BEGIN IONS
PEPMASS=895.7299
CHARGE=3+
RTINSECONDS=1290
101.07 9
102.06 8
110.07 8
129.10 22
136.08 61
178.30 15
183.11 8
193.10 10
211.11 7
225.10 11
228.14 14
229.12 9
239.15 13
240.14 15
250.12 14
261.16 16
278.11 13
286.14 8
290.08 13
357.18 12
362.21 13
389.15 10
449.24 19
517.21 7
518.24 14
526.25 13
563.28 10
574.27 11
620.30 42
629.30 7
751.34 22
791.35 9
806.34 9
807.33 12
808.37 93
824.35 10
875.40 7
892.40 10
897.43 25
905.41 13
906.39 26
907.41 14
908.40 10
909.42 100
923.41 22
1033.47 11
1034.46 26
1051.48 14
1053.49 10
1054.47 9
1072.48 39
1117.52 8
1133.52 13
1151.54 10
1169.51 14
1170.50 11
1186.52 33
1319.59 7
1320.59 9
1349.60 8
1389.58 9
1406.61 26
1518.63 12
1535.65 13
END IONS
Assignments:
- 261.16: y2 +NK
- 362.21: y3 +T
- 449.24: y4 +S
- 563.28: y5 +N
- 620.30: y6 +G
- 751.34: y7 +M
- 808.37: y8 +G
- 909.42: y9 +T
- 1072.48: y10 +Y
- 1186.52: y11 +N
- 1349.60: y12 +Y
- 1406.61: y13 +G
- 1535.65: y14 +E
- 824.35: b6
- 923.41: b7 +V
- 1051.48: b8 +Q
- 526.25: b8++
- 129.10: y1-H2O
- 892.40: y9-NH3
- 1054.47: y10-H2O
- 1389.58: y13-NH3
- 1518.63: y14-NH3
- 239.15: b2-H2O
- 240.14: b2-NH3
- 518.24: b4-NH3
- 806.34: b6-H2O
- 807.33: b6-NH3
- 905.41: b7-H2O
- 906.39: b7-NH3
- 1033.47: b8-H2O
- 1034.46: b8-NH3
- 1133.52: b9-NH3
- 1319.59: b11-NH3
- 101.07: a1
- 211.11: int. EV-H2O
- 228.14: int. VQ
- 229.12: int. EV
- 250.12: int. YN-CO
- 278.11: int. YN
- 286.14: int. VEG
- 290.08: int. C(cam)E
- 357.18: int. EVQ
- 389.15: int. C(cam)EV
- 102.06: imm E
- 136.08: imm Y
- 1320.59: b11-NH3 isotope
Best match: QKFMC(cam)EVQVEGYNYTGMGNSTNK [very strong]
Mods: carbamidomethylation on C5
Formula: C113H173N31O39S3
Calculated mass: 2684.1669 Da
Intensity explained: 82%
Cleavages seen: 16 of 22
Protein match: ATP-dependent RNA helicase A (DHX9, Q08211)
Position in protein: 32-54
Species: Homo sapiens
Neutral mass: 2684.168 Da
Order not fixed by the main ion series: Q1-E6, N22-K23

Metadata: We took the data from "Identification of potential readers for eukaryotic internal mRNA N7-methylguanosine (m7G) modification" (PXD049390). Source organism: Homo sapiens. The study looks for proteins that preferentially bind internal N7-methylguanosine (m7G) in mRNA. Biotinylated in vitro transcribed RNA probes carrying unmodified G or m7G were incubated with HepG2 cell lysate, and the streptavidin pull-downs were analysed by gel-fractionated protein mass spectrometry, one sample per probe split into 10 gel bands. Conditions of this sample: strain: HepG2; material: cell lysate; extract: biotinylated RNA probe streptavidin pull-down; fraction: gel band 02. The proteins had been digested by trypsin. MS instrument: Orbitrap Fusion Lumos.